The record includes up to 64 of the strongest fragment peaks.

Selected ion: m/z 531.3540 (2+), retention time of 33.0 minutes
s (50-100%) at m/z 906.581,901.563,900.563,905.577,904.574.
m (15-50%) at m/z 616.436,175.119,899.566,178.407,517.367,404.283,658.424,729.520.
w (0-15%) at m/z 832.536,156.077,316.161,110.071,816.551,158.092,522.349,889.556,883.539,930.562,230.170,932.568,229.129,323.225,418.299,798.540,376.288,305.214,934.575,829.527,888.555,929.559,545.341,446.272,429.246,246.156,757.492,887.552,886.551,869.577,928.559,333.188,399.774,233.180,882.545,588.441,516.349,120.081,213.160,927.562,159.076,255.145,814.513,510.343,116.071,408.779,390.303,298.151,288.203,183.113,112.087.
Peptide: [TMTpro]-VLVISAR [likely]; alternatively [TMTpro]-VLVLSAR [long shot]
Mass alone cannot separate the I and L versions.
Annotated peaks (best match): b3 (616.436), y1 (175.119), b2 (517.367), b1 (404.283), y6 (658.424), b4 (729.520), y3-NH3 (316.161), b5 (816.551), y1-NH3 (158.092), prec-H2O 2+ (522.349), y2-NH3 (229.129), b5-H2O (798.540), a1 (376.288), whole tag (305.214), y5 (545.341), y4 (446.272), y4-NH3 (429.246), y2 (246.156), b6-H2O (869.577), y3 (333.188), a3 (588.441), imm(R-NH3) (112.087)

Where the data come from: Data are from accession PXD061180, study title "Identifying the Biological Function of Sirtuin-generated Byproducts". The sample was obtained from Homo sapiens. The sample: strain: HCT116; material: cell lysate; extract: soluble fraction after 48-58 °C heat gradient; multiplexed treatments: water control, O-acetyl-ADP-ribose, ADP-ribose, nicotinamide, NAD, AMP (1 mM each). Peptides were produced with trypsin as the protease. Which instrument and fragmentation? Orbitrap Fusion Lumos and HCD.